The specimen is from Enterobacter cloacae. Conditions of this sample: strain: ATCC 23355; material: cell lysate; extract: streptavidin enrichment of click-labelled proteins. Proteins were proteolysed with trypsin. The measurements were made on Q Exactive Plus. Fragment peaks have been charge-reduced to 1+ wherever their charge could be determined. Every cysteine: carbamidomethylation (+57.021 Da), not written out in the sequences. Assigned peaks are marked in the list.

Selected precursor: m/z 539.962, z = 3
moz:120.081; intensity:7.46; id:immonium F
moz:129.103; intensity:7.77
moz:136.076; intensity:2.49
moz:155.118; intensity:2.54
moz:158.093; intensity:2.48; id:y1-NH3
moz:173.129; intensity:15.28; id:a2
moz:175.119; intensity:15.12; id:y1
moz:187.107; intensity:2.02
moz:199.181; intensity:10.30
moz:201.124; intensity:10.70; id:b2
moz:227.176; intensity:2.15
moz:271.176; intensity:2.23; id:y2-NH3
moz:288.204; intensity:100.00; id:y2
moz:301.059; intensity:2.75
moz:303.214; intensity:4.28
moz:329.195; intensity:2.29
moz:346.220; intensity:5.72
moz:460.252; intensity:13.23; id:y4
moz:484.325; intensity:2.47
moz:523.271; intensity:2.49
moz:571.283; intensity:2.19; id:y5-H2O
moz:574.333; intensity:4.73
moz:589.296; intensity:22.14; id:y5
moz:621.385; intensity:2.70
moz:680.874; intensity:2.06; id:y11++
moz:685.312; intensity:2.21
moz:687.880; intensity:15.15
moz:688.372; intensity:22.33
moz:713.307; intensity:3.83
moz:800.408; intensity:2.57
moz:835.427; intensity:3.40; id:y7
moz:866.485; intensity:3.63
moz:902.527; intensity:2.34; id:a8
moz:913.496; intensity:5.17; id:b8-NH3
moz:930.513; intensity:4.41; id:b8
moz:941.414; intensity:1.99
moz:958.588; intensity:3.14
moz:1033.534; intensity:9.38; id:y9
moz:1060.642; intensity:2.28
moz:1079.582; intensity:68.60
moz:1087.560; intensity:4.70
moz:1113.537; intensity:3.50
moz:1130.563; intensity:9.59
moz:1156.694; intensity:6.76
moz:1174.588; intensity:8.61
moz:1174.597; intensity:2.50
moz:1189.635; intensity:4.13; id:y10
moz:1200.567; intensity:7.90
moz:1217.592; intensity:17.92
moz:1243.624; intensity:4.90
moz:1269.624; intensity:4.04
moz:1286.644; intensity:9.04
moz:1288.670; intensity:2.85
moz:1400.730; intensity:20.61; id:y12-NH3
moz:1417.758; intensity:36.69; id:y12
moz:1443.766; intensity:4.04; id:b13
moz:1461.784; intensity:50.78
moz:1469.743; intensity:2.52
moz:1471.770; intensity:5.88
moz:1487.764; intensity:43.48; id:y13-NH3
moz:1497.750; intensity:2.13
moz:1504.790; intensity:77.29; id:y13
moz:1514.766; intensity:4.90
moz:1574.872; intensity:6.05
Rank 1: LSGK[+43.0058]RPTFVEGDIR 80%; or none of these 20%
Precursor neutral mass: 1616.864 Da